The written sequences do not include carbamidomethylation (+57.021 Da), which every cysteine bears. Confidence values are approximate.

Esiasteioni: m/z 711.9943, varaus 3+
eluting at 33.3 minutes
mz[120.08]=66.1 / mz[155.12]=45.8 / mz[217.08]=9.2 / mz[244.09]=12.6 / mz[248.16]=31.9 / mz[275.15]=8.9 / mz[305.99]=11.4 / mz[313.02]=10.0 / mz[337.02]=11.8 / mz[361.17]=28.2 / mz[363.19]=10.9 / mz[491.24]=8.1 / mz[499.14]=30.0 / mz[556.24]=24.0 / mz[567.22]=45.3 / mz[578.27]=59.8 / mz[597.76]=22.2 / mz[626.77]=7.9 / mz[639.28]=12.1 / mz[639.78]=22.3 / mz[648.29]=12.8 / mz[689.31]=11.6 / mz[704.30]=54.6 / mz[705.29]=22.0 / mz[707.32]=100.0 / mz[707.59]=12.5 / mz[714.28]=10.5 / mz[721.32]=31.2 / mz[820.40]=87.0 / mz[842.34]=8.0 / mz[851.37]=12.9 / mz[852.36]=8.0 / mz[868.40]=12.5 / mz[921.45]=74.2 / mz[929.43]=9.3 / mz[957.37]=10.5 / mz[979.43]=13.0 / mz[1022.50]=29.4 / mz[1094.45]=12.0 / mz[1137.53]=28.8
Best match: (ac)-LHENADFQDTTLESQDTK - 90%
Monoisotopic mass: 2132.9498 Da
Error: +5.3 ppm
Protein match: Tumor necrosis factor ligand superfamily member 11 (TNFSF11, O14788)
Organism: Homo sapiens
Measured neutral mass: 2132.961 Da
Labelled peaks:
120.08 → immonium F
217.08 → internal DT
244.09 → internal EN
248.16 → y2+
275.15 → b2-H2O+
363.19 → y3+
491.24 → y4+
578.27 → y5+
689.31 → y6-H2O+
704.30 → b6-H2O+
705.29 → b6-NH3+
707.32 → y6+
820.40 → y7+
851.37 → b7-H2O+
852.36 → b7-NH3+
921.45 → y8+
979.43 → b8-H2O+
1022.50 → y9+
1094.45 → b9-H2O+
1137.53 → y10+

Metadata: The sample derives from Homo sapiens. enzyme=trypsin. The spectra were recorded with HCD fragmentation.